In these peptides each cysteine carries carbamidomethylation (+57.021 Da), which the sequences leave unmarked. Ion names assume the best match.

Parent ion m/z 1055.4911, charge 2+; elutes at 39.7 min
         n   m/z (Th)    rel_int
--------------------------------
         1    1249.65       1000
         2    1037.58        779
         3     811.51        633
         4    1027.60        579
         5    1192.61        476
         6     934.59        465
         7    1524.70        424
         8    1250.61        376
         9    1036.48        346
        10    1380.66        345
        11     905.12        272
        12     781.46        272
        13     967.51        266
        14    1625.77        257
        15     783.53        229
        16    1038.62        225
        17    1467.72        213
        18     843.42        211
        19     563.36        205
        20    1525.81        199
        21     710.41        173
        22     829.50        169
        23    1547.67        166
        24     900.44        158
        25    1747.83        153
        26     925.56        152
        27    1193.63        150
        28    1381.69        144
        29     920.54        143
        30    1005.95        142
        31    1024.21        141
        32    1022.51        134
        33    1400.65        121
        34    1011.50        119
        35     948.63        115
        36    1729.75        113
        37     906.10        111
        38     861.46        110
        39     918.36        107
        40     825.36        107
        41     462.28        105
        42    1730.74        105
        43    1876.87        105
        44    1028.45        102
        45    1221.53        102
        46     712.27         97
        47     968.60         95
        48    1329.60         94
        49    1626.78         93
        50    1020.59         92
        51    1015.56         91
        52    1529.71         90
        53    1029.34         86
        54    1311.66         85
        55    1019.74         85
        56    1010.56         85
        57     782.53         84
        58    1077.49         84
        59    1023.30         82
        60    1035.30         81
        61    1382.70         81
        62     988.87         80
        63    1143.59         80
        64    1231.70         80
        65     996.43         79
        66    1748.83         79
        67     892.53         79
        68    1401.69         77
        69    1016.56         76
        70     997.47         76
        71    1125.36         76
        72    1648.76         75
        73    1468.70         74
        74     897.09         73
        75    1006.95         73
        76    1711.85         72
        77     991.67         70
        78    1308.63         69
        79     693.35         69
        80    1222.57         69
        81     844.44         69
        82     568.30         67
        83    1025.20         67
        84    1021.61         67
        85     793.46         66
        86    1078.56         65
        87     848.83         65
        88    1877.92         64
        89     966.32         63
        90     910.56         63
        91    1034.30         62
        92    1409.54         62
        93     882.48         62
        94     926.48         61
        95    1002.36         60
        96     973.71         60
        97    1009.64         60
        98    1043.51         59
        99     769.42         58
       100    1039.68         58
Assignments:
462.28	y4
563.36	y5 +T
710.41	y6 +F
781.46	y7 +A
910.56	y8 +E
967.51	y9 +G
1192.61	y11 +PQ
1249.65	y12 +G
1380.66	y13 +M
1467.72	y14 +S
1524.70	y15 +G
1625.77	y16 +T
934.59	y20++
861.46	b10
918.36	b11 +G
1015.56	b12 +P
1143.59	b13 +Q
1329.60	b15 +GE
1400.65	b16 +A
1547.67	b17 +F
1648.76	b18 +T
1747.83	b19 +V
1876.87	b20 +E
693.35	y6-NH3
892.53	y8-H2O
1077.49	y10-H2O
1231.70	y12-H2O
897.09	y19-H2O++
925.56	y20-H2O++
568.30	b7-H2O
712.27	b9-H2O
843.42	b10-H2O
900.44	b11-H2O
1311.66	b15-H2O
1529.71	b17-H2O
1729.75	b19-H2O
782.53	y7 M+1
844.44	b10-H2O M+1
968.60	y9 M+1
1193.63	y11 M+1
1250.61	y12 M+1
1381.69	y13 M+1
1401.69	b16 M+1
1468.70	y14 M+1
1525.81	y15 M+1
1626.78	y16 M+1
1730.74	b19-H2O M+1
1748.83	b19 M+1
1877.92	b20 M+1
Ranked matches:
1. LEGGGATGSMGPQGEAFTVESK: 99%
Monoisotopic mass: 2108.9684 Da | Mass error: -0.4 ppm | Bonds covered: 16 of 21 | Source protein: Uncharacterized protein (CHLRE_01g025400v5, A0A2K3E6E5) | Residues: 3397-3418

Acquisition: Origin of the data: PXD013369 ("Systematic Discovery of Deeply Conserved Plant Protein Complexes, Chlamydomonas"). organism=Chlamydomonas reinhardtii. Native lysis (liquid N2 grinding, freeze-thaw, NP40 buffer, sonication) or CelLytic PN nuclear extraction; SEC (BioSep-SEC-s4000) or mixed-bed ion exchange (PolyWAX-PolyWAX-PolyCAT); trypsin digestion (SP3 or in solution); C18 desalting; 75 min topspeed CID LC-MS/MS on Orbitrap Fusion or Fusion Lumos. Sample details: run type: fraction series; material: whole cells; fraction: 50. Digestion enzyme: trypsin. The fragmentation method was CID. Low-resolution MS/MS; allow 0.5 m/z on fragment masses.